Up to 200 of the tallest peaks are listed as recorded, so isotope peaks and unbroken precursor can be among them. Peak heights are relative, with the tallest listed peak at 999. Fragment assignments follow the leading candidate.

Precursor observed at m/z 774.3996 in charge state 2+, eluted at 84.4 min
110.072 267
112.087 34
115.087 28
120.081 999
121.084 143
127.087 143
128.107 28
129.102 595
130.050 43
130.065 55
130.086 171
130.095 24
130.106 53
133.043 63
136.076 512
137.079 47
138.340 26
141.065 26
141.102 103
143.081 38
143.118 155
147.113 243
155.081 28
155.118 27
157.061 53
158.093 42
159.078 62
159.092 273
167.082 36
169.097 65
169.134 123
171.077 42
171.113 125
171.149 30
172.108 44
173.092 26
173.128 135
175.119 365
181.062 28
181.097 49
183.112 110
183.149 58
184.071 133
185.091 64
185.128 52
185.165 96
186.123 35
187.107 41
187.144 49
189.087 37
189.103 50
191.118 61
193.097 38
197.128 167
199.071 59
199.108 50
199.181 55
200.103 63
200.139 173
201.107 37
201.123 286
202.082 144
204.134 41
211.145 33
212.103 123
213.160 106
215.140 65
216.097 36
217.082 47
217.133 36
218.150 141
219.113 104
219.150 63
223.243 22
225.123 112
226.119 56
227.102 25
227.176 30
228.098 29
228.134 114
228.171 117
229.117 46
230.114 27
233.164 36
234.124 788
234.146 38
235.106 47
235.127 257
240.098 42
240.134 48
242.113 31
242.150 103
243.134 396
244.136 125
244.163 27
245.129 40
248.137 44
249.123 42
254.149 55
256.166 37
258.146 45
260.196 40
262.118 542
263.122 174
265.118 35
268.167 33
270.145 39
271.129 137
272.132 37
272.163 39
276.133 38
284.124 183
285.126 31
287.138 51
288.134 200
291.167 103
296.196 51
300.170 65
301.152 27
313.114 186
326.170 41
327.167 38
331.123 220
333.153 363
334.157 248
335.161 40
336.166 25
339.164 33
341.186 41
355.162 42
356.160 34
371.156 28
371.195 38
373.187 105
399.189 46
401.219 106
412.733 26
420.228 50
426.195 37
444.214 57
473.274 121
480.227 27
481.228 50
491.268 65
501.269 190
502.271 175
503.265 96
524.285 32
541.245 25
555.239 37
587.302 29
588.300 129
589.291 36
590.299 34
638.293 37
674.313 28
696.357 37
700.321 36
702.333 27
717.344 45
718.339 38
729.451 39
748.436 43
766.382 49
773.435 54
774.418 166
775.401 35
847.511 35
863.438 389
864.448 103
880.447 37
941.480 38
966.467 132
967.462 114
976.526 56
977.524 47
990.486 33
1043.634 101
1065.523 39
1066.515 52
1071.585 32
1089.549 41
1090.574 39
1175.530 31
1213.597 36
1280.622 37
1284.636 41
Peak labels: 147.11 is y1 +K, 260.20 is y2 +L, 420.23 is y3 +C[Carbamidomethyl], 491.27 is y4 +A, 766.38 is y6 +FQ, 863.44 is y7 +P, 976.53 is y8 +L, 202.08 is b2 +[Carbamidomethyl]-GS, 331.12 is b3 +E, 444.21 is b4 +L, 129.10 is y1-H2O, 130.09 is y1-NH3, 184.07 is b2-H2O, 313.11 is b3-H2O, 426.20 is b4-H2O, 555.24 is b5-NH3, 371.20 is internal ELQ, 373.19 is internal PFQ, 120.08 is F immonium, 133.04 is C(cam) immonium, 121.08 is F immonium isotope, 864.45 is y7 isotope, 977.52 is y8 isotope
Candidate peptides:
1) [Carbamidomethyl]-GSELQLPFQAC[Carbamidomethyl]LK, probability 75%
2) another sequence or form, probability 25%
Precursor neutral mass: 1546.785 Da

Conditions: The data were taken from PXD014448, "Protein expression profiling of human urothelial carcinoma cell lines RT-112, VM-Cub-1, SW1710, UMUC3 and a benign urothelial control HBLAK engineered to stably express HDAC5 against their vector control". The sample was prepared from Homo sapiens. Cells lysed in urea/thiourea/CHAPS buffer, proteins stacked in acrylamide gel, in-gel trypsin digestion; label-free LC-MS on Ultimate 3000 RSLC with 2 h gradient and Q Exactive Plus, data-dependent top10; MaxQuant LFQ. Recorded for this sample: strain: UM-UC-3; material: cultured cells; genotype: empty vector control; health: urothelial carcinoma; medium: DMEM GlutaMAX with 10% fetal calf serum. Digest: trypsin. The fragments were produced by HCD.